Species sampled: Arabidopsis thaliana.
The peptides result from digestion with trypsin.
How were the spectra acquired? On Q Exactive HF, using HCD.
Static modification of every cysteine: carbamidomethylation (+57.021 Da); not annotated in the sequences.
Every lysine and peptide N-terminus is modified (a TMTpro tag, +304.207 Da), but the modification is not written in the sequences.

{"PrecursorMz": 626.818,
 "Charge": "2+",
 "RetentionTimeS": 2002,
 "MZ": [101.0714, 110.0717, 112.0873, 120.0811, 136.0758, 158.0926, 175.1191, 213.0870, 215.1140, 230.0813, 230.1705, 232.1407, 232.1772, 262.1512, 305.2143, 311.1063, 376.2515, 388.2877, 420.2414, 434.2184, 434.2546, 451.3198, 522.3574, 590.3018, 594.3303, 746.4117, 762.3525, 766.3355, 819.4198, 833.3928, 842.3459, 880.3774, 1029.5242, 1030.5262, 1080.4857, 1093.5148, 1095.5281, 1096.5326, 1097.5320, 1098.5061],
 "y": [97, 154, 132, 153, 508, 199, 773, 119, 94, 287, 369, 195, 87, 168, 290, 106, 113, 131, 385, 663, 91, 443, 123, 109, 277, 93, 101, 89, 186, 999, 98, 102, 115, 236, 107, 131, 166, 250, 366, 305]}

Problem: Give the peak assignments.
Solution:
mz,ion
112.0873,R-NH3 immonium
158.0926,y1-NH3+
175.1191,y1+
215.1140,y2-NH3+
232.1407,y2+
305.2143,cleaved tag
420.2414,b1+
434.2184,y4+
819.4198,b5+
833.3928,y8+

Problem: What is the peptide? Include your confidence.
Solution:
* N[Deamidated]GINDMAGR | secure